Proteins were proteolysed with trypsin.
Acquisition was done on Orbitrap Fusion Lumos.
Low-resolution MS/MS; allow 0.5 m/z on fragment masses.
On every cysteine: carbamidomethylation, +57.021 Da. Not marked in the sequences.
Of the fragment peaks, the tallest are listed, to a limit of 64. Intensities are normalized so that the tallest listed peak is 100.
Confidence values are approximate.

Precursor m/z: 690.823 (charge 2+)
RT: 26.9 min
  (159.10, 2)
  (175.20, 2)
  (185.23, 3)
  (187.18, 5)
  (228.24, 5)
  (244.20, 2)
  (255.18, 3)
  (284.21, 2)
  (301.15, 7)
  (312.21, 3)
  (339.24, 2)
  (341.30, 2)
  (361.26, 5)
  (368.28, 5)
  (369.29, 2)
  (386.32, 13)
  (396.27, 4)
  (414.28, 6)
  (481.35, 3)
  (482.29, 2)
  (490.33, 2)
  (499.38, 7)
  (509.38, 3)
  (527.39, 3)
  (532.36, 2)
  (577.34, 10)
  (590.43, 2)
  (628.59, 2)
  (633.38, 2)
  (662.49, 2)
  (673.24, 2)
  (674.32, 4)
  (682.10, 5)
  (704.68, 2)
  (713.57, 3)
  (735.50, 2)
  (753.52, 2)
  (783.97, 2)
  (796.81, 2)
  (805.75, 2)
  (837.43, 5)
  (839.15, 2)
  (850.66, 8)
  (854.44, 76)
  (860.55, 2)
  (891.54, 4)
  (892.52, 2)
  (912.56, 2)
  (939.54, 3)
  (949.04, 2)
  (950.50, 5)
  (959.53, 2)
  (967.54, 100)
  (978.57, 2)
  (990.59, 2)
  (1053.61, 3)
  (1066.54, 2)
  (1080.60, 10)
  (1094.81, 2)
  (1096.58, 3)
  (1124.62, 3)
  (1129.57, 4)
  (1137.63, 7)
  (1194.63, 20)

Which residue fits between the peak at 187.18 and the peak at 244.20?
Gap: 57.02 | Match: glycine (G) | Residue mass: 57.02

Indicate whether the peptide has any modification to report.
No, none.

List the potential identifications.
GEGGILYNSEGER (prob. 99%)

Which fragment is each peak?
a2+ 159.10, y1+ 175.20, b2+ 187.18, b3+ 244.20, b4+ 301.15, y3+ 361.26, a5+ 386.32, b5-H2O+ 396.27, b5+ 414.28, y4+ 490.33, a6+ 499.38, b6-H2O+ 509.38, b6+ 527.39, y5+ 577.34, y6-NH3+ 674.32, y7-NH3+ 837.43, y7+ 854.44, b9+ 891.54, b9+ isotope 892.52, y8-NH3+ 950.50, y8+ 967.54, y9+ 1080.60, y10+ 1137.63, y11+ 1194.63

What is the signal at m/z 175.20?
Ion: y1+. m/z: 175.20. Corresponds to the last residue (R), charge 1+.

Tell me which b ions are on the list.
b2, b3, b4, b5, b6 and b9.

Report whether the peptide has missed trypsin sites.
No missed cleavages.

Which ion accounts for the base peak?
The peak at m/z 967.54 is y8+: the last 8 residues (LYNSEGER), charge 1+.